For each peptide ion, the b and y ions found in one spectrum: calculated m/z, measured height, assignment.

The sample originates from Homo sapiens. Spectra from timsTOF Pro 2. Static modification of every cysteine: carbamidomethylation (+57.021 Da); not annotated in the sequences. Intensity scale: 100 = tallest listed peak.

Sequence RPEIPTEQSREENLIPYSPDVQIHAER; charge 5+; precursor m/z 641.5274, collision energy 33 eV
304.1616[23.5] = y2;
512.2576[88.2] = y4;
532.7778[84.3] = y9++;
783.8790[100.0] = b13++;
840.4210[29.4] = b14++;
852.4686[66.7] = y7;
1064.5483[51.0] = y9;
1151.5803[70.6] = y10

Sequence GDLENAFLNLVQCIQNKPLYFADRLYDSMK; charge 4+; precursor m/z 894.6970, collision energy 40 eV
278.1533[42.0] = y2;
286.1397[56.8] = b3;
365.1853[100.0] = y3;
415.1823[83.9] = b4;
456.7340[37.0] = y7++;
480.2122[39.5] = y4;
600.2624[14.8] = b6;
623.3002[14.8] = y10++;
747.3308[12.3] = b7;
809.9003[74.1] = y13++;
873.9478[65.4] = y14++;
912.4608[42.0] = y7;
930.9693[33.3] = y15++;
979.4937[33.3] = b17++;
994.9986[13.6] = y16++;
1051.5406[30.9] = y17++;
1087.5419[13.6] = b10;
1131.5559[64.2] = y18++;
1195.5852[42.0] = y19++;
1245.1194[71.6] = y20++;
1245.5933[33.3] = y10;
1301.6615[29.6] = y21++;
1358.6829[45.7] = y22++;
1408.6566[25.9] = y11;
1415.2250[56.8] = y23++;
1521.7406[45.7] = y12

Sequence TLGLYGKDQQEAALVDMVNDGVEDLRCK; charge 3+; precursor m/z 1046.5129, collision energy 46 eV
272.1605[15.1] = b3;
307.1435[27.9] = y2;
385.2445[23.3] = b4;
463.2446[25.6] = y3;
488.7477[66.3] = y8++;
488.7585[14.0] = b9++;
546.2611[64.0] = y9++;
576.3286[100.0] = y4;
617.3091[60.4] = b11++;
652.8277[65.1] = b12++;
688.3463[68.6] = b13++;
691.3556[44.2] = y5;
733.4243[14.0] = b7;
744.8883[12.8] = b14++;
775.8505[52.3] = y13++;
794.4225[50.0] = b15++;
820.3982[14.0] = y6;
851.9360[59.3] = b16++;
917.4453[45.3] = y16++;
976.4880[74.4] = y8;
976.5098[43.0] = b9;
1104.5684[98.8] = b10;
1110.0361[11.6] = b21++;
1205.5579[34.9] = y10;
1295.6155[41.9] = y23++;
1304.6481[24.4] = b12;
1550.6937[43.0] = y13;
1587.8376[60.4] = b15